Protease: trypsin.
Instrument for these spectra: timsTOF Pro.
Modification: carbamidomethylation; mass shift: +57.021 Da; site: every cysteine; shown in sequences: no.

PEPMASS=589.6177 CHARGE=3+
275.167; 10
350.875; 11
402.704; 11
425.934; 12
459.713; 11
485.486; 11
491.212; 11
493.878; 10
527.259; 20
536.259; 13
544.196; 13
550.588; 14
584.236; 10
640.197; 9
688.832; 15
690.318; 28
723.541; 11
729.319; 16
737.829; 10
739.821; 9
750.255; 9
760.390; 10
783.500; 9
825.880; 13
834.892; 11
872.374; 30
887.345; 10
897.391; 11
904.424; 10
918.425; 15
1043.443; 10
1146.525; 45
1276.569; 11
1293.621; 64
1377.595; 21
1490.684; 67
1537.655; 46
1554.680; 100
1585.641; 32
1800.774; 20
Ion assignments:
275.167  y2
527.259  y4
690.318  y5
918.425  y7
459.713  y7^2
1146.525  y9
1293.621  y10
1554.680  y12
1276.569  y10-NH3
1490.684  y12-CH4SO
1537.655  y12-NH3
825.880  y13-NH3^2
737.829  b12-H2O^2
491.212  int FIDD
Assignment: VLNM(+15.99)FIDDLYHDQK, probability 0.99
Modified residues: oxidation on M4
Calculated mass: 1765.8345 Da
Mass error: -1.8 ppm
Cleavages seen: 7 of 13
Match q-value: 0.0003